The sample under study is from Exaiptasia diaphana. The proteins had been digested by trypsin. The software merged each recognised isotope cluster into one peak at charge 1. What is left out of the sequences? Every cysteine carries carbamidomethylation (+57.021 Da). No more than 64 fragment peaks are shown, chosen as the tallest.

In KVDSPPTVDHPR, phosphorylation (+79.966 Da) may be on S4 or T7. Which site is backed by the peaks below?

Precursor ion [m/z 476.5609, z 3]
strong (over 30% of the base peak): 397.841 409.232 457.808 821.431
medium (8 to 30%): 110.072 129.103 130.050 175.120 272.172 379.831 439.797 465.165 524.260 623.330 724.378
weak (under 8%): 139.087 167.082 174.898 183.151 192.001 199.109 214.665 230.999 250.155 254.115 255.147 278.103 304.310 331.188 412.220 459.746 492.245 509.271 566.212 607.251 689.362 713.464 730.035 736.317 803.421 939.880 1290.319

The peptide is KVDS[Phospho]PPTVDHPR; the site is S4. Supporting ion data: y8++ at 459.746, y6 at 724.378 and y7 at 821.431. Fit: S4, not T7.

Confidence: high
Interpreted peaks:
409.232,y3
821.431,y7
272.172,y2
524.260,y4
623.330,y5
175.120,y1
724.378,y6
110.072,imm(H)
459.746,y8++
509.271,b5-H3PO4
803.421,y7-H2O
412.220,b4-H3PO4
199.109,internal PT
255.147,y2-NH3
607.251,b5